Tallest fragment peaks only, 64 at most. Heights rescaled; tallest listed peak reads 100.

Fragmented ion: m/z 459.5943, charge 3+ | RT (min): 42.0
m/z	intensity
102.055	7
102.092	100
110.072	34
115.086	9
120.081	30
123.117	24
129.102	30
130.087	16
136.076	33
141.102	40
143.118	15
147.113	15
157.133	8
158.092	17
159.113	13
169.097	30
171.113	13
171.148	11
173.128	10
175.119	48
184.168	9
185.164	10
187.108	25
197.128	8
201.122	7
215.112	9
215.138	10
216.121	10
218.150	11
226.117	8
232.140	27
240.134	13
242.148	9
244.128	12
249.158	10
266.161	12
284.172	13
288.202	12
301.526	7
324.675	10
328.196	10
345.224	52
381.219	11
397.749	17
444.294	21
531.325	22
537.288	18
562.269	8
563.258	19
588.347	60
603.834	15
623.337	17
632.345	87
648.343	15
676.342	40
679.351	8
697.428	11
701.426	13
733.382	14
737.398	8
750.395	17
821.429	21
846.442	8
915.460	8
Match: LGGRYELGSVLGR (confidence 0.99)
PTMs: none | Chemical formula: C60H101N19O18 | Mass error: +2.8 ppm | Share of listed intensity explained: 50% | Bonds covered: 9 of 12 | From protein: non-specific serine/threonine protein kinase (pknB, A0ABY6I8Q2) | Residues: 7-19 | Protein's organism: Streptomyces peucetius | Residues the ladder does not order: G3-E6
Peak annotations: 175.119: y1, 232.140: y2, 345.224: y3, 444.294: y4, 531.325: y5, 588.347: y6, 701.426: y7, 603.834: y11²⁺, 632.345: y12²⁺, 171.113: b2, 676.342: b6, 846.442: b8, 158.092: y1-NH3, 215.112: y2-NH3, 328.196: y3-NH3, 623.337: y12-H2O²⁺, 915.460: b9-H2O, 143.118: a2, 648.343: a6, 159.113: internal SV-CO, 169.097: internal SV-H2O, 187.108: internal SV, 226.117: internal GSV-H2O, 244.128: internal GSV, 102.055: immonium E, 136.076: immonium Y

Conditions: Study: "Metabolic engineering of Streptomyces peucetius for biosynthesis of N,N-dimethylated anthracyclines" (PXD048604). Sample source (organism): Streptomyces peucetius subsp. caesius. The sample was digested using trypsin. Acquired on Q Exactive HF with HCD.